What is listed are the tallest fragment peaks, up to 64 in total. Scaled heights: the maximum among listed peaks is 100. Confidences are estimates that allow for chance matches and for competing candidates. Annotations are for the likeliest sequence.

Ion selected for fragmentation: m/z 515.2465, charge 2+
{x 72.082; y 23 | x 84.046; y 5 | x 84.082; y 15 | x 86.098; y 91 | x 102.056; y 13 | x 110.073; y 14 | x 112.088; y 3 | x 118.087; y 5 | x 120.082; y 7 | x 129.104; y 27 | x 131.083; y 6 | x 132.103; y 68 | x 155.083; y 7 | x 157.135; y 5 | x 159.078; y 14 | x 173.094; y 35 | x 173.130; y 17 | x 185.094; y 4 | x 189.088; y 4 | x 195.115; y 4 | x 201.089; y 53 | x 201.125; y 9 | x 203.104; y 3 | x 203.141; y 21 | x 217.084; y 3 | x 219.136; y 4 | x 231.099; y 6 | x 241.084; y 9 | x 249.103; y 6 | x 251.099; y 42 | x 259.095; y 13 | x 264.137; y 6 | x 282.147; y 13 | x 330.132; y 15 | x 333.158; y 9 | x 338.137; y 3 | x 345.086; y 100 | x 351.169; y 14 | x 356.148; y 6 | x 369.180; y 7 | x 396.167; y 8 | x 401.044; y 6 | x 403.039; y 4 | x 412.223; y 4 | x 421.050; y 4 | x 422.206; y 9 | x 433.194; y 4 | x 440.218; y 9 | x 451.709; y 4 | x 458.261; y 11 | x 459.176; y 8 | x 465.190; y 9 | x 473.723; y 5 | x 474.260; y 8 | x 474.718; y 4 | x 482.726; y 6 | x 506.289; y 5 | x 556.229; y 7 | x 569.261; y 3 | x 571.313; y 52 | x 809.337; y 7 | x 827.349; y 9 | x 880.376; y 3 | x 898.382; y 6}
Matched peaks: 132.103 y1 +L, 203.141 y2 +A, 474.260 y5 +PSS, 571.313 y6 +P, 201.089 b2 +AE, 330.132 b3 +E, 459.176 b4 +E, 556.229 b5 +P, 827.349 b8 +PSS, 898.382 b9 +A, 809.337 b8-H2O, 880.376 b9-H2O, 173.094 a2, 131.083 internal-SA-CO, 159.078 internal-SA, 185.094 internal-PS, 195.115 internal-PP, 231.099 internal-EE-CO, 241.084 internal-EE-H2O, 259.095 internal-EE, 264.137 internal-PPS-H2O, 282.147 internal-PPS, 338.137 internal-EEP-H2O, 356.148 internal-EEP, 369.180 internal-PPSS, 440.218 internal-PPSSA, 84.046 E-H2O immonium, 86.098 L/I immonium, 102.056 E immonium
Candidate sequences:
1. AEEEPPSSAL: 99%
Monoisotopic mass: 1028.4662 Da; Bonds covered: 6 of 9; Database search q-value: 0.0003; Source protein: Ubiquitin carboxyl-terminal hydrolase 35 (USP35, Q9P2H5); Organism: Homo sapiens; Order not shown by the fragments: A1-E2, P6-S8

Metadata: The sample derives from Homo sapiens. Sample details: strain: HAP1; material: cultured cells; extract: HLA class I immunopeptides (W6/32 immunoprecipitation). The peptides were analyzed without enzymatic digestion. The peptide ions were fragmented by HCD; the mass spectrometer was Q Exactive HF.